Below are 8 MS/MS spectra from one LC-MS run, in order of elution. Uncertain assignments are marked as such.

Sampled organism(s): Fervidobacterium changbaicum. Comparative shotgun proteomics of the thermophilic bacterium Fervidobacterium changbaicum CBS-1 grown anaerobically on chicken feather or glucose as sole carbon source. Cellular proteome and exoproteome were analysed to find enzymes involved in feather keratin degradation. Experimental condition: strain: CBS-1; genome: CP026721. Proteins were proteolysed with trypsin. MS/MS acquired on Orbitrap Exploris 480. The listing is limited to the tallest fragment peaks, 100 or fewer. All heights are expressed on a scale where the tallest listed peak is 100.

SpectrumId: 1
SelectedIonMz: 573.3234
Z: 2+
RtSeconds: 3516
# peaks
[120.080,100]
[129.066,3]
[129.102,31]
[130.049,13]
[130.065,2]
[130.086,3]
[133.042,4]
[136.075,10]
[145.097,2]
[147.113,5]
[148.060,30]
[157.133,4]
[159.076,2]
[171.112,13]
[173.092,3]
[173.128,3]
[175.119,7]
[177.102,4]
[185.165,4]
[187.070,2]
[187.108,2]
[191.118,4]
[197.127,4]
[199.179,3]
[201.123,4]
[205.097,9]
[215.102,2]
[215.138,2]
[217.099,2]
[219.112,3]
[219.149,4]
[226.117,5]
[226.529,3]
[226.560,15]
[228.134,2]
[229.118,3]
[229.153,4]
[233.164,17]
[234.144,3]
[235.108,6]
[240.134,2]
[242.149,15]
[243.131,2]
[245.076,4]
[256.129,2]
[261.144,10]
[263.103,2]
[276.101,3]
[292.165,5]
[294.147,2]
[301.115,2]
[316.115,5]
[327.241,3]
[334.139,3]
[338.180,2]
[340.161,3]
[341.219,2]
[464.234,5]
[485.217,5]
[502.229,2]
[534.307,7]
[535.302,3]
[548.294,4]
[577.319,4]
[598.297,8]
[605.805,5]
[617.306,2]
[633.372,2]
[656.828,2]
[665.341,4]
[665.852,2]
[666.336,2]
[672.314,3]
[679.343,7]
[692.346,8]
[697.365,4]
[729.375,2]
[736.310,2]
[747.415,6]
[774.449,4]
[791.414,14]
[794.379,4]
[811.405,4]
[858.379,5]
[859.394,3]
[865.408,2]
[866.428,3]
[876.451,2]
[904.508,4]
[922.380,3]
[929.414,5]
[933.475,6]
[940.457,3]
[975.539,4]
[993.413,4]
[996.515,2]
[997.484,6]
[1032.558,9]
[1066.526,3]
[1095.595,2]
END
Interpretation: LGAIVDITESK
Match probability: 0.90
Not ruled out: n/a
Modified residues: none; Theoretical neutral mass: 1144.6340 Da; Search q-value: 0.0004; Protein match: Exodeoxyribonuclease 7 large subunit (xseA, A0ABX5QT21)
Assignments: 129.102: y1-H2O, 130.086: y1-NH3, 147.113: y1, 171.112: b2, 234.144: y2, 242.149: b3, 464.234: y4, 577.319: y5, 692.346: y6, 791.414: y7, 975.539: y9, 1032.558: y10
Probably co-isolated: FGENVLM[Oxidation]YR, charge 2, m/z 572.78; its peaks: 175.119: y1, 205.097: b2, 334.139: b3, 338.180: y2, 485.217: y3, 598.297: y4, 697.365: y5, 940.457: y7

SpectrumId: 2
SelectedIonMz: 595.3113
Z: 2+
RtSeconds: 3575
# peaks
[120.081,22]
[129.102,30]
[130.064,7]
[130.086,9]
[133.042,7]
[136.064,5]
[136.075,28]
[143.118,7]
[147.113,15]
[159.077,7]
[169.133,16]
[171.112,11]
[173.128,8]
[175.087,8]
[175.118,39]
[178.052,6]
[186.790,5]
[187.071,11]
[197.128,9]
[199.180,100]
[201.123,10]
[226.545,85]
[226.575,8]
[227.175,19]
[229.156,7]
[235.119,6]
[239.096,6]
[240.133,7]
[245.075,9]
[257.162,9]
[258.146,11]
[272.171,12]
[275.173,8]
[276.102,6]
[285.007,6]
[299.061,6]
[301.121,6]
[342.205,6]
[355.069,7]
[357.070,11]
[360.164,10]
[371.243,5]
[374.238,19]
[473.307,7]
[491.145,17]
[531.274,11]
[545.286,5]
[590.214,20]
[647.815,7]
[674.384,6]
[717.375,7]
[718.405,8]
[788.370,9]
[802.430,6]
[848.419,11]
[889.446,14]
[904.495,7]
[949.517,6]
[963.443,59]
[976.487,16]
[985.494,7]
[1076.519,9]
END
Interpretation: LIDMDEVVQK
Match probability: 0.99
Not ruled out: n/a
Modified residues: none; Theoretical neutral mass: 1188.6060 Da; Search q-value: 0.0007; Protein match: ATP-dependent protease ATPase subunit HslU (hslU, A0ABX5QTI0)
Assignments: 129.102: y1-H2O, 130.086: y1-NH3, 147.113: y1, 199.180: a2, 227.175: b2, 257.162: y2-H2O, 258.146: y2-NH3, 275.173: y2, 342.205: b3, 374.238: y3, 473.307: y4, 491.145: internal DMDE, 717.375: y6, 848.419: y7, 963.443: y8, 1076.519: y9

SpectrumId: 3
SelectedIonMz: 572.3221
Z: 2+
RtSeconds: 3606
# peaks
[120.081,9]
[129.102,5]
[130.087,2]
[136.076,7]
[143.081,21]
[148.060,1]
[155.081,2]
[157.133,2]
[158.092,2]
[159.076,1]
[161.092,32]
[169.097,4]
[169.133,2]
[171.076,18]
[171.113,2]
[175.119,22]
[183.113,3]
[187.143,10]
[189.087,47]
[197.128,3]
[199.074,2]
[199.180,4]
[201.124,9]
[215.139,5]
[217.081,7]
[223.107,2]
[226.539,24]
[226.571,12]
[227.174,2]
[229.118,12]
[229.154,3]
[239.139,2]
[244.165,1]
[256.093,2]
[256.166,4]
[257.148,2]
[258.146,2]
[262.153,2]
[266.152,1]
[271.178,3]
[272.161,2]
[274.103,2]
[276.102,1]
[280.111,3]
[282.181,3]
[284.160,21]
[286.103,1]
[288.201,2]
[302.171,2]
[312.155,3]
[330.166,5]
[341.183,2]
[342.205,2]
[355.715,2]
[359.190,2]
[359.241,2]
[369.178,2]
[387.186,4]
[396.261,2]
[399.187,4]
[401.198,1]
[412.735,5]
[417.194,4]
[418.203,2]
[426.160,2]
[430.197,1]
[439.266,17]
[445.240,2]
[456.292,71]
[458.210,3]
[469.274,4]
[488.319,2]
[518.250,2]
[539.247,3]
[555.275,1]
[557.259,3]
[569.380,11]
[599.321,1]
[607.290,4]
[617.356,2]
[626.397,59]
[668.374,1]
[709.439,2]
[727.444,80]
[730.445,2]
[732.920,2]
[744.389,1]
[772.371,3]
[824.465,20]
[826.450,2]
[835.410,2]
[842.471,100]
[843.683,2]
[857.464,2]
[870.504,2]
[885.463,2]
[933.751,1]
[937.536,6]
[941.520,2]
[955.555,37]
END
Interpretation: STLDTGLPAIR
Match probability: 0.40
Not ruled out: STIDTGLPAIR 0.40; STIDTGLPALR 0.15
Assignments (top candidate): 158.092: y1-NH3, 159.076: internal TG, 161.092: a2, 169.097: internal PA, 171.076: b2-H2O, 171.113: internal GL, 175.119: y1, 187.143: internal TL-CO, 189.087: b2, 197.128: internal TL-H2O, 201.124: internal LD-CO, 215.139: internal TL, 217.081: internal DT, 229.118: internal LD, 256.093: internal DTG-H2O, 271.178: y2-NH3, 272.161: internal TGL, 274.103: internal DTG, 282.181: internal LPA, 284.160: b3-H2O, 288.201: y2, 302.171: b3, 312.155: internal TLD-H2O, 330.166: internal TLD, 355.715: y7-NH3++, 359.241: y3, 387.186: internal LDTG, 399.187: b4-H2O, 412.735: y8-H2O++, 417.194: b4, 439.266: y4-NH3, 456.292: y4, 469.274: y9-H2O++, 518.250: b5, 557.259: b6-H2O, 569.380: y5, 626.397: y6, 709.439: y7-H2O, 727.444: y7, 824.465: y8-H2O, 842.471: y8, 937.536: y9-H2O, 955.555: y9

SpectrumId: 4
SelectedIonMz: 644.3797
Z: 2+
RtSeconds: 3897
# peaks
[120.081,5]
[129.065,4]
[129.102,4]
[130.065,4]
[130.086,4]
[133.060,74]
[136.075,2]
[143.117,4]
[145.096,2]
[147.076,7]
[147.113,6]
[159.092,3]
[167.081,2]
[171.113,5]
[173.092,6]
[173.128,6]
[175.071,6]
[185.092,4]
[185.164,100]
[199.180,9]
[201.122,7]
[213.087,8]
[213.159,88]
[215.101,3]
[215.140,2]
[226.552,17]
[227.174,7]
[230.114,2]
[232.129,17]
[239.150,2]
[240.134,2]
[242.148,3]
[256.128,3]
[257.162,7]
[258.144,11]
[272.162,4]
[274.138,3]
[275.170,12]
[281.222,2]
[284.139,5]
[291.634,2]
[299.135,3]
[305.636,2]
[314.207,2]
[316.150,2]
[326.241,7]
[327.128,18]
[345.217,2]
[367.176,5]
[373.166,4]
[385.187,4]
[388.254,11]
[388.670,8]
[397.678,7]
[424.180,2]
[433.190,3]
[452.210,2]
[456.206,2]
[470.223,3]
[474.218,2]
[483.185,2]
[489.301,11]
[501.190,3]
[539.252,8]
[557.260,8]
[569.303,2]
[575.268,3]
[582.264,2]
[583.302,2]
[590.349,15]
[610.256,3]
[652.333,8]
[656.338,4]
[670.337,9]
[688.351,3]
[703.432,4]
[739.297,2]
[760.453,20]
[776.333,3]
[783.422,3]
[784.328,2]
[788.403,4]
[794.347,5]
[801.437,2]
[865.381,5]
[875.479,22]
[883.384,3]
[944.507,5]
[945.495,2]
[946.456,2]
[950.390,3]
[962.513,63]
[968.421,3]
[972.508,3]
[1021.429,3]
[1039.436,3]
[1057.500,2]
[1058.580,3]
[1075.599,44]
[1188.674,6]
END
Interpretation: VLLSDGLTTIQK
Match probability: 0.99
Not ruled out: n/a
Modified residues: none; Theoretical neutral mass: 1286.7446 Da; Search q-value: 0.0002; Protein match: FlgD Ig-like domain-containing protein (CBS1_07810, A0ABX5QTQ2)
Assignments: 129.102: y1-H2O, 130.086: y1-NH3, 143.117: internal GL-CO, 147.113: y1, 171.113: internal GL, 173.128: internal LS-CO, 185.164: a2, 199.180: internal LL-CO, 201.122: internal LS, 213.159: b2, 215.140: internal LT, 227.174: internal LL, 242.148: internal IQ, 257.162: y2-H2O, 258.144: y2-NH3, 275.170: y2, 314.207: internal LLS, 316.150: internal LSD, 326.241: b3, 388.254: y3, 489.301: y4, 590.349: y5, 703.432: y6, 760.453: y7, 875.479: y8, 944.507: y9-H2O, 945.495: y9-NH3, 962.513: y9, 1075.599: y10, 1188.674: y11

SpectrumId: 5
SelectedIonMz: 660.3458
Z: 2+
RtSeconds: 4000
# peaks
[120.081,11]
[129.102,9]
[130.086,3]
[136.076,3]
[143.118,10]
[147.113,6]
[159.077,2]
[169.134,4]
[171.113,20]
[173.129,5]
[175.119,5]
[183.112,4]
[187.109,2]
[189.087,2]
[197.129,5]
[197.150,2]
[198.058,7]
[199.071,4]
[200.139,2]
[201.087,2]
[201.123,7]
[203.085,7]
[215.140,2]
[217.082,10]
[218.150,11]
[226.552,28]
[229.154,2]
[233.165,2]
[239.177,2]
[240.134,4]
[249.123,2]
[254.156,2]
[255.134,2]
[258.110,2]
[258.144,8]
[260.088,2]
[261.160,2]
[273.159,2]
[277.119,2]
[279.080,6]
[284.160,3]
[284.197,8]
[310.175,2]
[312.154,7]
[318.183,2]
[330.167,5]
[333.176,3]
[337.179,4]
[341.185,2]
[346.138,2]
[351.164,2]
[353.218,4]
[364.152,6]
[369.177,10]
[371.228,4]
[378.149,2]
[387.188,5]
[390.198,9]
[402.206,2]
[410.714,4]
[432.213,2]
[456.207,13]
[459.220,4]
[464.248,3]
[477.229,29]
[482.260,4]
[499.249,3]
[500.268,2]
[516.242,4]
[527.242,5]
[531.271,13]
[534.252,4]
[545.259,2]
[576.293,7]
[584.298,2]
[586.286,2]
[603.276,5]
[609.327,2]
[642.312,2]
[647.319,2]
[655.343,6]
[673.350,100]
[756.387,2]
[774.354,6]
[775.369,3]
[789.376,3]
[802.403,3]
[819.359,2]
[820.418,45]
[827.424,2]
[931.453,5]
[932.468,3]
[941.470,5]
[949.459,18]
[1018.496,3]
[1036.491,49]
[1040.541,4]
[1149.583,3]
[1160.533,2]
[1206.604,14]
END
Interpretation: LGLSEFPVSGDAK
Match probability: 0.99
Not ruled out: n/a
Modified residues: none; Theoretical neutral mass: 1318.6769 Da; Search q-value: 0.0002; Protein match: Transketolase (CBS1_07350, A0AAE5XBJ7)
Assignments: 120.081: immonium F, 129.102: y1-H2O, 130.086: y1-NH3, 143.118: a2, 147.113: y1, 169.134: internal PV-CO, 171.113: b2, 187.109: internal VS, 189.087: internal SE-CO, 197.129: internal PV, 199.071: internal SE-H2O, 200.139: y2-H2O, 201.123: y2-NH3, 217.082: internal SE, 218.150: y2, 240.134: internal GLS-H2O, 249.123: internal EF-CO, 258.144: internal GLS, 260.088: internal SGD, 277.119: internal EF, 284.160: internal PVS, 284.197: b3, 312.154: internal LSE-H2O, 330.167: internal LSE, 333.176: y3, 337.179: y7++, 346.138: internal SEF-H2O, 353.218: b4-H2O, 364.152: internal SEF, 371.228: b4, 387.188: internal GLSE, 390.198: y4, 410.714: y8++, 456.207: internal PVSGD, 459.220: y5-H2O, 477.229: y5, 482.260: b5-H2O, 500.268: b5, 527.242: internal PVSGDA, 576.293: y6, 655.343: y7-H2O, 673.350: y7, 802.403: y8-H2O, 820.418: y8, 931.453: y9-H2O, 949.459: y9, 1036.491: y10, 1149.583: y11, 1206.604: y12
Probably co-isolated: M[Oxidation]MVNAFAEVYK, charge 2, m/z 659.81; its peaks: 310.175: y2, 378.149: b3, 609.327: y5, 756.387: y6, 827.424: y7, 941.470: y8, 1040.541: y9

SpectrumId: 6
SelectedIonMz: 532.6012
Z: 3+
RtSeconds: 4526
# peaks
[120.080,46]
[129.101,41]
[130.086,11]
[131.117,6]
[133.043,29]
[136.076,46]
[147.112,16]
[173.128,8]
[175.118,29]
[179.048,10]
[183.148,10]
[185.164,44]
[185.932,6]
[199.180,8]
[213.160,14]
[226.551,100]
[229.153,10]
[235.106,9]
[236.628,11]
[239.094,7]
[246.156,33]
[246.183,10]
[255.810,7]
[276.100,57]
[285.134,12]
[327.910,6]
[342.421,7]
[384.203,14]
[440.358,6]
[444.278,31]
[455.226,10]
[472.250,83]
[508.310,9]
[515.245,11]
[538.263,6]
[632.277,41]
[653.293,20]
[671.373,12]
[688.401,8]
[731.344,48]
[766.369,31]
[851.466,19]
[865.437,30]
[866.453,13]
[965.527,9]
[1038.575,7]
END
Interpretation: KFDFDLVVC[Carbamidomethyl]PEAR
Match probability: 0.99
Not ruled out: n/a
Modified residues: carbamidomethylation on C9; Theoretical neutral mass: 1594.7814 Da; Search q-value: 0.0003; Protein match: Adenine phosphoribosyltransferase (apt, A0AAE5XDA1)
Assignments: 120.080: immonium F, 133.043: immonium C(cam), 175.118: y1, 236.628: y4++, 246.156: y2, 455.226: y4-NH3, 472.250: y4, 538.263: b4, 632.277: y5, 653.293: b5, 731.344: y6, 766.369: b6, 865.437: b7

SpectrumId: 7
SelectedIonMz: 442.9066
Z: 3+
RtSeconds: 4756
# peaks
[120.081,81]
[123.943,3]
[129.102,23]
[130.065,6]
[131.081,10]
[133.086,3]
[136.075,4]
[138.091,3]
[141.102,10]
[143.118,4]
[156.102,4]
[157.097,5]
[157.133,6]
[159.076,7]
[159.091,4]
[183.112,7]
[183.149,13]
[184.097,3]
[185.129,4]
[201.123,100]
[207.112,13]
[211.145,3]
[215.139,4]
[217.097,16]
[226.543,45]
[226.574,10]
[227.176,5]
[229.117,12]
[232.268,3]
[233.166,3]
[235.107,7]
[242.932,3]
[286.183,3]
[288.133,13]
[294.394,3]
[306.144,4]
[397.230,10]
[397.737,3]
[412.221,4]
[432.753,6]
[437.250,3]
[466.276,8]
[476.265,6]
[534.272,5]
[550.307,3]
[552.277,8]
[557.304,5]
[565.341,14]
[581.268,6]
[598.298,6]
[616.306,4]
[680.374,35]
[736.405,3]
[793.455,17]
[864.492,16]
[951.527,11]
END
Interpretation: DLFSAIDVYRK
Match probability: 0.99
Not ruled out: n/a
Modified residues: none; Theoretical neutral mass: 1325.6980 Da; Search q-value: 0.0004; Protein match: Glycosyl transferase family 1 (CBS1_00240, A0ABX5QPF0)
Assignments: 120.081: immonium F, 129.102: y1-H2O, 131.081: internal SA-CO, 136.075: immonium Y, 157.133: internal AI-CO, 159.076: internal SA, 185.129: internal AI, 201.123: a2, 207.112: internal FS-CO, 217.097: internal FS-H2O, 229.117: b2, 235.107: internal FS, 286.183: y2-NH3, 288.133: internal FSA-H2O, 306.144: internal FSA, 397.230: y6++, 432.753: y7++, 466.276: y3, 476.265: y8++, 565.341: y4, 680.374: y5, 793.455: y6, 864.492: y7, 951.527: y8

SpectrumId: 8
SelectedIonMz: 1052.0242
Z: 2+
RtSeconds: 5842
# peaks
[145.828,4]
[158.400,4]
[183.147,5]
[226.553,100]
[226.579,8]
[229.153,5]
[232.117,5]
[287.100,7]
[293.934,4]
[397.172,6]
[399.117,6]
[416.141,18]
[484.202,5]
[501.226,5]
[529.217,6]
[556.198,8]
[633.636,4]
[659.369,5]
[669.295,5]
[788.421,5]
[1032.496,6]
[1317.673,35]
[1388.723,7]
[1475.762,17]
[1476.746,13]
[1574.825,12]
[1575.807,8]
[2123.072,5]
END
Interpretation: DGNEIVSAPVWFETNSPIK
Match probability: 0.90
Not ruled out: n/a
Modified residues: none; Theoretical neutral mass: 2102.0320 Da; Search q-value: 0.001; Protein match: Phosphotransferase (CBS1_00655, A0AAE5XC92)
Assignments: 287.100: b3, 399.117: b4-NH3, 416.141: b4, 529.217: b5, 659.369: y6, 788.421: y7, 1317.673: y11, 1388.723: y12, 1475.762: y13, 1574.825: y14